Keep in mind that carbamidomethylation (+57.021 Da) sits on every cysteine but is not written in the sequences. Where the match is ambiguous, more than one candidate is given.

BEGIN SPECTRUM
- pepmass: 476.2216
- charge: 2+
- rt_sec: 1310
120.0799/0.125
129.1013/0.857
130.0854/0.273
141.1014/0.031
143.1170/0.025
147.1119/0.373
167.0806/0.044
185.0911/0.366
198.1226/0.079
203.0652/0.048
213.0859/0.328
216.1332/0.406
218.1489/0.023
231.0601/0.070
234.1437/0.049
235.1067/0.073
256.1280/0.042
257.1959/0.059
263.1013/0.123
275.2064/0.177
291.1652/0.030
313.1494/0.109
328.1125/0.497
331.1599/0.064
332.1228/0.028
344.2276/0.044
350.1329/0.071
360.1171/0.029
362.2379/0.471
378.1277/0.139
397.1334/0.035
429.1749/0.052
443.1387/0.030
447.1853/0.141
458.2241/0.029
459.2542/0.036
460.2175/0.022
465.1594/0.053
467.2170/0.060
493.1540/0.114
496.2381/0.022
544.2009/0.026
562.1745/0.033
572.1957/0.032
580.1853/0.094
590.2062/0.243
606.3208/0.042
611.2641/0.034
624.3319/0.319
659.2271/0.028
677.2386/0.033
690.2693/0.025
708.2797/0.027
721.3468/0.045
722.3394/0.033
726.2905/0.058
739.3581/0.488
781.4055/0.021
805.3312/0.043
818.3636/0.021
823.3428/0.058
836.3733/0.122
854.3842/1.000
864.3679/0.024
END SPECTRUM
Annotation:
  854.3842 y7
  129.1013 y1-H2O
  328.1125 b3
  739.3581 y6
  362.2379 y3
  216.1332 int SK
  147.1119 y1
  185.0911 a2
  213.0859 b2
  624.3319 y5
  130.0854 y1-NH3
  590.2062 b5
  275.2064 y2
  378.1277 int DDF
  120.0799 imm F
  263.1013 int DF
  836.3733 y7-H2O
  493.1540 int DDFD
  313.1494 int DSK-H2O
  198.1226 int SK-H2O
  235.1067 int DF-CO
  350.1329 int FDS
  231.0601 int DD
  331.1599 int DSK
  467.2170 parent-H2O^2
  257.1959 y2-H2O
  465.1594 int DFDS
  203.0652 int DS
  721.3468 y6-H2O
  344.2276 y3-H2O
  805.3312 b7
  606.3208 y5-H2O
  459.2542 y4-H2O
  677.2386 b6
  572.1957 b5-H2O
  659.2271 b6-H2O
  332.1228 int FDS-H2O
Interpretation: PDDFDSKK
How sure: 99%
Theoretical neutral mass: 950.4345 Da; Mass error: -6.2 ppm; Intensity explained: 88%; Bond coverage: 6 of 7; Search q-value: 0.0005; Source protein: Glyoxalase/bleomycin resistance protein/dioxygenase (Fjoh_3191, A5FF04); Position in protein: 214-221; Neutral mass: 950.429 Da; Cleavage: one end was not made by the enzyme; Order not shown by the fragments: F4-D5

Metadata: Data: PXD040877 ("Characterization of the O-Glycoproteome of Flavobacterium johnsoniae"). The sample was sourced from Flavobacterium johnsoniae UW101. Recorded for this sample: strain: UW101; material: soluble fraction; extract: SDS-PAGE gel bands, trypsin digest. Proteolysis was carried out with trypsin. Instrument: Orbitrap Fusion Lumos.